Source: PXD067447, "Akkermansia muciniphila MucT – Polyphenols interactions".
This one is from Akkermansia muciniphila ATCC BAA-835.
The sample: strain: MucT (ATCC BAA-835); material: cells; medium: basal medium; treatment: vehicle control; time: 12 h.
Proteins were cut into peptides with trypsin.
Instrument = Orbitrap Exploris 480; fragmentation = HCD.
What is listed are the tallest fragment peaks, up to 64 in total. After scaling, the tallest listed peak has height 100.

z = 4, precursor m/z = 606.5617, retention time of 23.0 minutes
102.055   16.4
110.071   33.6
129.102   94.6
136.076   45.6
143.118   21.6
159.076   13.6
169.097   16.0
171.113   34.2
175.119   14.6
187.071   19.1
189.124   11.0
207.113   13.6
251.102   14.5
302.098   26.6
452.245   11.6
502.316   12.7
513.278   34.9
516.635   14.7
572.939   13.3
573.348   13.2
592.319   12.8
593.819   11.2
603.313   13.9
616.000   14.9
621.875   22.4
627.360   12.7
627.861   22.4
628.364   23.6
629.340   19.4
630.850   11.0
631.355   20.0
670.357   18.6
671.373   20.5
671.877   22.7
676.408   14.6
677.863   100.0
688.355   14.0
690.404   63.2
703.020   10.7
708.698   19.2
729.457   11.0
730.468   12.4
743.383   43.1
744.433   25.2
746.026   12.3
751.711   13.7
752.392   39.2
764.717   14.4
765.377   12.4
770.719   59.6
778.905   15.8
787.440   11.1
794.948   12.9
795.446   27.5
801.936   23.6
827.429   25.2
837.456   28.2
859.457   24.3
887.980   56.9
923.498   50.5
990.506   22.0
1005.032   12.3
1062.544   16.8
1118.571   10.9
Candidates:
* LGEDYATAVKEKQMDLEQARK - secure
Chemical formula: C103H171N29O36S
Monoisotopic mass: 2422.2162 Da
Error: +0.6 ppm
Bond coverage: 15 of 20
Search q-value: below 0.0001
Protein: HlyD family efflux transporter periplasmic adaptor subunit (Amuc_0694, B2UPZ6)
Location: 212-232
Species: Akkermansia muciniphila
Stretches of unproven order: V9-K10, E11-K12, Q18-K21
Fragment annotation: 502.316 (y4), 631.355 (y5), 744.433 (y6), 859.457 (y7), 990.506 (y8), 1118.571 (y9), 688.355 (y11^2+), 801.936 (y13^2+), 837.456 (y14^2+), 887.980 (y15^2+), 592.319 (y15^3+), 923.498 (y16^2+), 616.000 (y16^3+), 1005.032 (y17^2+), 670.357 (y17^3+), 1062.544 (y18^2+), 708.698 (y18^3+), 751.711 (y19^3+), 770.719 (y20^3+), 171.113 (b2), 129.102 (y1-H2O), 143.118 (a2), 159.076 (internal-GE-CO), 187.071 (internal-GE), 302.098 (internal-GED), 102.055 (E immonium), 136.076 (Y immonium)